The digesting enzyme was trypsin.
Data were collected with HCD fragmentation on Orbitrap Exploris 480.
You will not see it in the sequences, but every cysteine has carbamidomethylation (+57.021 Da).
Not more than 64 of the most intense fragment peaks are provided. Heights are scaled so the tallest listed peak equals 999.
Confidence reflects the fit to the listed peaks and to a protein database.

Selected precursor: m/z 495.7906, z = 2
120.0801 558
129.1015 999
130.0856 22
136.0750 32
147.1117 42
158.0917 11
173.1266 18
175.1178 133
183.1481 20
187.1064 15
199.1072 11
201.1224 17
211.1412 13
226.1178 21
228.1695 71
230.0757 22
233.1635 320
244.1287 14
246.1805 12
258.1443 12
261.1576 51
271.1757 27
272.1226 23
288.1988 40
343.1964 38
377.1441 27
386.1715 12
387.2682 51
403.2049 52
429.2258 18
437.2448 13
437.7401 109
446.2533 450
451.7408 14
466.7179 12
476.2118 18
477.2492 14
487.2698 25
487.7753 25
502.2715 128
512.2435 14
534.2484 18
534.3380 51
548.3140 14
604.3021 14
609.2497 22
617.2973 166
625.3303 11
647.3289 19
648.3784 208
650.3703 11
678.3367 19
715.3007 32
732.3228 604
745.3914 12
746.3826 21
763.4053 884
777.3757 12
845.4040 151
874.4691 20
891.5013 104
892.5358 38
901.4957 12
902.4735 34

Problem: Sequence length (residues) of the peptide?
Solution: 8 amino acid residues.

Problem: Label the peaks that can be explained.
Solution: 175.12 is y(1) +R | 288.20 is y(2) +I | 387.27 is y(3) +V | 534.34 is y(4) +F | 648.38 is y(5) +N | 763.41 is y(6) +D | 891.50 is y(7) +K | 446.25 is y(7)^2+ | 228.17 is b(2) +VK | 343.20 is b(3) +D | 604.30 is b(5) +NF | 158.09 is y(1)-NH3 | 271.18 is y(2)-NH3 | 745.39 is y(6)-H2O | 746.38 is y(6)-NH3 | 874.47 is y(7)-NH3 | 437.24 is y(7)-H2O^2+ | 437.74 is y(7)-NH3^2+ | 211.14 is b(2)-NH3 | 487.27 is prec-NH3^2+ | 230.08 is int(DN) | 244.13 is int(KD) | 377.14 is int(DNF) | 476.21 is int(DNFV) | 120.08 is immonium F | 487.78 is prec-NH3^2+ 13C

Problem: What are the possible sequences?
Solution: VKDNFVIR
Posterior probability: 0.99

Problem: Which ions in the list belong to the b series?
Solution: b2, b3 and b5.

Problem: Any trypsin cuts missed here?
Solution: The number of missed sites is 1: after K2.

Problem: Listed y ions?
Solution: y1, y2, y3, y4, y5, y6 and y7.